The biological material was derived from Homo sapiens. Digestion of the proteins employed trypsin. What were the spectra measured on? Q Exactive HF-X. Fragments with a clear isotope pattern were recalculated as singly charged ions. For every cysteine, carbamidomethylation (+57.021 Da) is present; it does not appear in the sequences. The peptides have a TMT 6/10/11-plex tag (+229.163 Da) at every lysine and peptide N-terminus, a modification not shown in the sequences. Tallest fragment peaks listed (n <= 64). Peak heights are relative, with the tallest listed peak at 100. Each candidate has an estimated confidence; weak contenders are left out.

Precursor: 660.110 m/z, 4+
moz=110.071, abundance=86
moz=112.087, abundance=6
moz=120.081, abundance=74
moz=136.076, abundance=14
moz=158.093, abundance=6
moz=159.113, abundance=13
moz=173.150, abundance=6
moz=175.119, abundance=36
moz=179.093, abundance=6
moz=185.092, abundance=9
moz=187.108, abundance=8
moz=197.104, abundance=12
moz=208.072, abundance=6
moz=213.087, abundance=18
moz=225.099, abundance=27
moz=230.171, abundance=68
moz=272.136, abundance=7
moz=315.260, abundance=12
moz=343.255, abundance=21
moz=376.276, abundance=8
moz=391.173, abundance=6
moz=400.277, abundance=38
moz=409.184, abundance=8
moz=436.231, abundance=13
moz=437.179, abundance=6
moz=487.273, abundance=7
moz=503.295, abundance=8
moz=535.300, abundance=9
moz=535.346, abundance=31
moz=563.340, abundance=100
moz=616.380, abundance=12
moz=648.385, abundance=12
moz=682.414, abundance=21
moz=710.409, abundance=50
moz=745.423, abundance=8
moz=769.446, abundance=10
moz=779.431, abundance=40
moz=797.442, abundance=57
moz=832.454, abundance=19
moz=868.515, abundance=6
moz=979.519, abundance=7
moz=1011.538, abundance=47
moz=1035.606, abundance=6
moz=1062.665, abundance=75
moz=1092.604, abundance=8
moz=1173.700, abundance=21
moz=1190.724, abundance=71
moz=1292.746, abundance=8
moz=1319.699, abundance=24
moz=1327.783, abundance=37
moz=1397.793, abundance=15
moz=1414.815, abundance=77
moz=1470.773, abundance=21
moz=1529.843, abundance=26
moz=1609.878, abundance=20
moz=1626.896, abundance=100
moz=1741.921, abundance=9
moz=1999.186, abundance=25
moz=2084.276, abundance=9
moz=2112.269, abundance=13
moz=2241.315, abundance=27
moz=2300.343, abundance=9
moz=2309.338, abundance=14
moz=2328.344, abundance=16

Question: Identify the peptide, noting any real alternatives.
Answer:
* LGYFSVDPDSHQGKLVFNR (0.99)

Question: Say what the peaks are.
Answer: 110.071 -> immonium H, 112.087 -> immonium R-NH3, 120.081 -> immonium F, 136.076 -> immonium Y, 158.093 -> y1-NH3, 159.113 -> int SV-CO, 175.119 -> y1, 185.092 -> int DP-CO, 187.108 -> int SV, 197.104 -> int SH-CO, 213.087 -> int DP, 225.099 -> int SH, 230.171 -> tag ion, 272.136 -> y2-NH3, 315.260 -> a1, 343.255 -> b1, 400.277 -> b2, 436.231 -> y3, 437.179 -> int PDSH, 535.300 -> y4, 535.346 -> a3, 563.340 -> b3, 648.385 -> y5, 682.414 -> a4, 710.409 -> b4, 769.446 -> a5, 779.431 -> b5-H2O, 797.442 -> b5, 1011.538 -> b7, 1062.665 -> y7, 1092.604 -> b16-H2O^2, 1173.700 -> y8-NH3, 1190.724 -> y8, 1327.783 -> y9, 1397.793 -> y10-NH3, 1414.815 -> y10, 1529.843 -> y11, 1609.878 -> y12-NH3, 1626.896 -> y12, 1741.921 -> y13